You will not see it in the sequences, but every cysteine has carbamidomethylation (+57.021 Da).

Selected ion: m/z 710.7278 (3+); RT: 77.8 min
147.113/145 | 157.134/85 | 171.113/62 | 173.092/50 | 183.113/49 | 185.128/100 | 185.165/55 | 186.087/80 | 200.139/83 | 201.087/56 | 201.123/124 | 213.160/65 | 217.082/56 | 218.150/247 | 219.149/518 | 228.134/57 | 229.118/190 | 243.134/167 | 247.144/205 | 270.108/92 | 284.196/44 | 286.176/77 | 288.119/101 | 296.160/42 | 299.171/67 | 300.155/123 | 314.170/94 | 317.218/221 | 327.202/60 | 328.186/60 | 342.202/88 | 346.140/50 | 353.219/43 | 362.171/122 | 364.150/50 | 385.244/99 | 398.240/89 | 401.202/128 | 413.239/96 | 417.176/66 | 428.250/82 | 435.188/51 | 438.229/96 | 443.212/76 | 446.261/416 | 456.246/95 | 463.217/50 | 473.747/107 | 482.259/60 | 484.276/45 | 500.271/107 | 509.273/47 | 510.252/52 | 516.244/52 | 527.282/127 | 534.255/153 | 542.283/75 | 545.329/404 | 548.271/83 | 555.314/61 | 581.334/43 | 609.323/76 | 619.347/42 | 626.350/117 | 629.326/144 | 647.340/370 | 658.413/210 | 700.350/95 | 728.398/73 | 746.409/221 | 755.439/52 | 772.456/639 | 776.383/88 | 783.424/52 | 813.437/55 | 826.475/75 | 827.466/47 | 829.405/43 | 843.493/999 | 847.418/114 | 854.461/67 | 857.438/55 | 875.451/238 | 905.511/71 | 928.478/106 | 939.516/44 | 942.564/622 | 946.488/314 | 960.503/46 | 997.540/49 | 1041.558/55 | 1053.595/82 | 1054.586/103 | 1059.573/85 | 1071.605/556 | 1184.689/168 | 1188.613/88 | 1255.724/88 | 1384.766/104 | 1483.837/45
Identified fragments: 843.49 y8, 772.46 y7, 942.56 y9, 1071.61 y10, 219.15 a2, 446.26 y4, 545.33 y5, 647.34 b6, 946.49 b9, 218.15 y2, 875.45 b8, 317.22 y3, 746.41 b7, 658.41 y6, 247.14 b2, 229.12 internal VE, 1184.69 y11, 243.13 internal LE, 534.26 b5, 147.11 y1, 629.33 b6-H2O, 401.20 internal N(deam)TAL, 201.12 y2-NH3, 300.16 internal VEA, 362.17 b3, 928.48 b9-H2O, 1384.77 y13, 1054.59 y10-NH3, 288.12 internal N(deam)TA, 185.13 internal AL, 385.24 internal TALV, 413.24 internal ALVE, 456.25 internal NLVE, 314.17 internal EAL, 270.11 internal N(deam)TA-H2O, 398.24 internal VANL, 342.20 internal LVE, 1188.61 b11, 1255.72 y12, 1059.57 b10, 157.13 internal AL-CO, 200.14 y2-H2O, 1053.60 y10-H2O, 428.25 y4-H2O, 186.09 internal AN, 286.18 internal TAL, 443.21 internal EALE, 728.40 b7-H2O, 299.17 internal ANL, 213.16 internal LV, 171.11 internal VA, 328.19 internal VEV, 327.20 internal NLV, 228.13 internal NL, 201.09 internal EA, 217.08 internal N(deam)T, 185.17 internal LV-CO, 1041.56 b10-H2O, 857.44 b8-H2O, 516.24 b5-H2O, 435.19 internal FN(deam)TA, 463.22 b4, 346.14 internal FN(deam)T-H2O, 364.15 internal FN(deam)T, 173.09 internal TA, 1483.84 y14, 284.20 internal ALV, 619.35 a6, 296.16 internal EAL-H2O
Peptide call: VFN(deam)TALVEALEVANLVEVAK
Assignment confidence: confident
Modifications: deamidation on N3
Elemental formula: C97H160N22O31
Monoisotopic mass: 2129.1620 Da
Mass error: -0.2 ppm
Intensity explained: 83%
Cleavages seen: 18 of 19
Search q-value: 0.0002
Protein match: Succinate dehydrogenase flavoprotein subunit (sdhA, Q0K8F9)
Protein positions: 509-528
Protein's organism: Cupriavidus necator

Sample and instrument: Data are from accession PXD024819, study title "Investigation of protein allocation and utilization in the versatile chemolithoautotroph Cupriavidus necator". The biological source of the sample is Cupriavidus necator H16. Sample conditions: strain: H16 (DSM 428); genome: GCA_000009285.2; material: whole cells; setting: chemostat steady state; medium: minimal medium, ammonium limitation (fructose carbon source); dilution rate: 0.25 per hour. Enzyme used for proteolysis: trypsin. These are HCD spectra acquired on Q Exactive HF.